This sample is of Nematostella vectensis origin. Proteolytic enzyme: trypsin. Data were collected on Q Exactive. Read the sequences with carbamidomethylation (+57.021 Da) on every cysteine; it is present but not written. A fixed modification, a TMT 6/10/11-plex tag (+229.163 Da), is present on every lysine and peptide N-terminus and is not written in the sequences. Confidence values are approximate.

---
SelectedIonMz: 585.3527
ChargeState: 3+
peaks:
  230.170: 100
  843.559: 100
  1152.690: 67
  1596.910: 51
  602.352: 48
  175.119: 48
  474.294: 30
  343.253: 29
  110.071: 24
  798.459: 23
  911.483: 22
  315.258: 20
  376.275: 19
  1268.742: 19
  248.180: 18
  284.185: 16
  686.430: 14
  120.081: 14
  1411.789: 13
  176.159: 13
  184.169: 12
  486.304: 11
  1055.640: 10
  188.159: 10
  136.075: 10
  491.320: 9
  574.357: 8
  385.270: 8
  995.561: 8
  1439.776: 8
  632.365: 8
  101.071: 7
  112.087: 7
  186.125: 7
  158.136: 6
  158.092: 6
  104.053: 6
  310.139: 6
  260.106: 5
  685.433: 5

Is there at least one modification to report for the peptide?
No, there is none to report.

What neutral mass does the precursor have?
1753.036 Da, i.e. (m/z − 1.00728) × 3.

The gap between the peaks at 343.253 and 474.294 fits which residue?
The distance between the peaks is 131.041, which fits the residue mass of methionine (M), 131.040.

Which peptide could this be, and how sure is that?
* IMQPPDKPLTR - 99%

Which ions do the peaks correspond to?
101.07 Imm-Q, 104.05 Imm-M, 112.09 Imm-R-NH3, 158.09 y1-NH3, 175.12 y1, 186.13 y3-H2O++, 230.17 cleaved tag, 260.11 int. MQ, 310.14 int. PPD, 315.26 a1, 343.25 b1, 474.29 b2, 486.30 y4, 574.36 a3, 602.35 b3, 632.37 y9-NH3++, 843.56 y5, 911.48 b6, 1055.64 y7, 1152.69 y8, 1268.74 b7, 1411.79 y10

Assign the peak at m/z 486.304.
The m/z 486.304 peak is y4, meaning the last 4 residues (PLTR), charge 1+.

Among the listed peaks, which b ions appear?
b1, b2, b3, b6 and b7.